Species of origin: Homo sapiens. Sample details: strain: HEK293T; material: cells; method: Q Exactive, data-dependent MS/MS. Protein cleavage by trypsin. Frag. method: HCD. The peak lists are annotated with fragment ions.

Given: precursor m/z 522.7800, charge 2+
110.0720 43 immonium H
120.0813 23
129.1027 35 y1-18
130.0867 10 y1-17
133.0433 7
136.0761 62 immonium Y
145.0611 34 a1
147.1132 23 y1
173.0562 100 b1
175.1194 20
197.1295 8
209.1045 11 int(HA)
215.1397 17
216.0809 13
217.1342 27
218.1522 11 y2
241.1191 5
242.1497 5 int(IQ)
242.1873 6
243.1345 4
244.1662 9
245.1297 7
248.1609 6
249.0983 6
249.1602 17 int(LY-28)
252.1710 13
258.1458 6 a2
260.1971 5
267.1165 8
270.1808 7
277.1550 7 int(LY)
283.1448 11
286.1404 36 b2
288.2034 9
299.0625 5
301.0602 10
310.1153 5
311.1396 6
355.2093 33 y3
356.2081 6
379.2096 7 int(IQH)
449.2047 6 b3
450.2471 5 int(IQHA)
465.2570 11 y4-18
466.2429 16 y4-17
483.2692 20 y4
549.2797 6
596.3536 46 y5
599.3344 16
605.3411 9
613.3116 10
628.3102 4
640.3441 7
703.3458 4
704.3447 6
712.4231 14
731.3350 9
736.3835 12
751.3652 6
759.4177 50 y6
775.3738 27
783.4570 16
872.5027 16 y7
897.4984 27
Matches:
- (+43.01)-ELYIQHAK [99%]
Mods: carbamylation on the N-terminus
Chemical formula: C47H73N13O14
Monoisotopic mass: 1043.5400 Da
Mass error: +5.2 ppm
Cleavages seen: 7 of 7
From protein: Transcription factor A, mitochondrial (TFAM, Q00059)
Organism: Homo sapiens
Precursor neutral mass: 1043.545 Da